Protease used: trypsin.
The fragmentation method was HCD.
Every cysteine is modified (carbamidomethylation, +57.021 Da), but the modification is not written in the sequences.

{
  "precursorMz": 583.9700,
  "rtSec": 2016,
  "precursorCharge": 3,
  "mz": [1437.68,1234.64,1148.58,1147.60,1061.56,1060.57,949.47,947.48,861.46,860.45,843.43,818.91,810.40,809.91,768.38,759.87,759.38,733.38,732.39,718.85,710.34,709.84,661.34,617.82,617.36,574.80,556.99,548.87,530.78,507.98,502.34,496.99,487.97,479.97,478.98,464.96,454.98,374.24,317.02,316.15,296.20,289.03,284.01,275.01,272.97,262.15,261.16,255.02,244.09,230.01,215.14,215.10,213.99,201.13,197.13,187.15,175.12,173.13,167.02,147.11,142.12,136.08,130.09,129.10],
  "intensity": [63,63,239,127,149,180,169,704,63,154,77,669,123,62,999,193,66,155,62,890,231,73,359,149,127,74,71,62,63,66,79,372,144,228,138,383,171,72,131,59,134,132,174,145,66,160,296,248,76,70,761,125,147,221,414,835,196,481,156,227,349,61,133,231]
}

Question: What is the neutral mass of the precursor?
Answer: First m/z − 1.00728, then × 3: 1748.888 Da.

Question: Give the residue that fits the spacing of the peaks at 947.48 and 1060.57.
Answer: The interval measures 113.09 and matches leucine or isoleucine (L/I), residue mass 113.08.

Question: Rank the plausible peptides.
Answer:
- ITVN(deam)SSSLSQDDKINK: 0.99

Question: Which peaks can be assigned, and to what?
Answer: 147.11 (y1), 261.16 (y2), 374.24 (y3), 502.34 (y4), 617.36 (y5), 732.39 (y6), 860.45 (y7), 947.48 (y8), 1060.57 (y9), 530.78 (y9(2+)), 1147.60 (y10), 1234.64 (y11), 617.82 (y11(2+)), 661.34 (y12(2+)), 718.85 (y13(2+)), 768.38 (y14(2+)), 818.91 (y15(2+)), 215.14 (b2), 129.10 (y1-H2O), 130.09 (y1-NH3), 843.43 (y7-NH3), 709.84 (y13-H2O(2+)), 710.34 (y13-NH3(2+)), 759.38 (y14-H2O(2+)), 759.87 (y14-NH3(2+)), 809.91 (y15-H2O(2+)), 810.40 (y15-NH3(2+)), 197.13 (b2-H2O), 296.20 (b3-H2O), 187.15 (a2), 173.13 (int. TV-CO), 201.13 (int. TV), 215.10 (int. VN(deam)), 244.09 (int. QD), 316.15 (int. TVN(deam))

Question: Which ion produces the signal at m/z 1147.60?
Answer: Identity of m/z 1147.60: y10 - the last 10 residues (SLSQDDKINK), charge 1+.

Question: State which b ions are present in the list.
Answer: b2.